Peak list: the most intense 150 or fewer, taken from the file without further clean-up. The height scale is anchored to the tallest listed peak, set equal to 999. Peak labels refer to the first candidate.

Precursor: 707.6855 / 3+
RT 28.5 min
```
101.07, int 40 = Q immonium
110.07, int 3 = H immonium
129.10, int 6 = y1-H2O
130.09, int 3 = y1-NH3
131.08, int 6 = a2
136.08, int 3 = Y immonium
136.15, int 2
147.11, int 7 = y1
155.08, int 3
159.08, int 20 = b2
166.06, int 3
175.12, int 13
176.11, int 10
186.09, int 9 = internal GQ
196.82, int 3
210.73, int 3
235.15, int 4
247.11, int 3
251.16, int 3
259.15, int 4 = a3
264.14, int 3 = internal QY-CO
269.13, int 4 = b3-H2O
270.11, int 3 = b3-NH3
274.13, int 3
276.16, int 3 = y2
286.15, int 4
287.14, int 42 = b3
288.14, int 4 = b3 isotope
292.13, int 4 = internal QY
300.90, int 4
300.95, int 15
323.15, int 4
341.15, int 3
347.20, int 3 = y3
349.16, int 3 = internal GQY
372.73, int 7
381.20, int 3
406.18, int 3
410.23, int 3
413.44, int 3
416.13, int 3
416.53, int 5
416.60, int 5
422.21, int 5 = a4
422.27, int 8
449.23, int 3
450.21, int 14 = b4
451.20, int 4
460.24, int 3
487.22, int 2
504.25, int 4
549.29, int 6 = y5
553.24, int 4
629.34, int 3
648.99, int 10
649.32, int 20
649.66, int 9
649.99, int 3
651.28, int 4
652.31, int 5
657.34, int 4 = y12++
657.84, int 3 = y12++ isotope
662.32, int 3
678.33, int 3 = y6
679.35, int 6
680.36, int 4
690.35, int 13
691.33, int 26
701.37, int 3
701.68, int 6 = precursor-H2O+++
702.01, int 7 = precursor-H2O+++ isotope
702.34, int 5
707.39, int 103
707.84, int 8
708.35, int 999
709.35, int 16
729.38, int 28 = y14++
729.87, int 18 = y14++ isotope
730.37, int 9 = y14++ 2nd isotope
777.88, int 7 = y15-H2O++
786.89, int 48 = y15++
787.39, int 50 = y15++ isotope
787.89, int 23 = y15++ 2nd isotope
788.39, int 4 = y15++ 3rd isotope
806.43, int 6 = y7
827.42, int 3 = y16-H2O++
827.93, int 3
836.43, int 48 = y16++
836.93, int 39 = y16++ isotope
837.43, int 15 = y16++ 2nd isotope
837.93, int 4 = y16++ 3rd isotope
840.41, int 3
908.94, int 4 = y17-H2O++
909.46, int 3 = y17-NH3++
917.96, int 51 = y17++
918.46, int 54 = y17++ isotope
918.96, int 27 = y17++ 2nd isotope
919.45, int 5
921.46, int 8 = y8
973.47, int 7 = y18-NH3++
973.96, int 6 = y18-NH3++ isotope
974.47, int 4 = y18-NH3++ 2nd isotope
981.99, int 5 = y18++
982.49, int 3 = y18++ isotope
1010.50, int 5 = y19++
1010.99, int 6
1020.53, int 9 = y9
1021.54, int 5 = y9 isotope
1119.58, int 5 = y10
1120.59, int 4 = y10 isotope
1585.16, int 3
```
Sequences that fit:
* TGQYVDGSGHVVDKETTAEK	99%
Intensity explained: 34% | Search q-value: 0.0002 | Precursor neutral mass: 2120.035 Da | Order not fixed by the main ion series: G7-S8, G9-H10

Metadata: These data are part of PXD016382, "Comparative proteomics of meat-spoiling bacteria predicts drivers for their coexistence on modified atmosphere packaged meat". Sample conditions: material: bacterial cells; medium: meat simulation medium; time: exponential growth phase. Proteins were proteolysed with trypsin. Mass spectrometer: Q Exactive HF-X. Fragmentation method: HCD.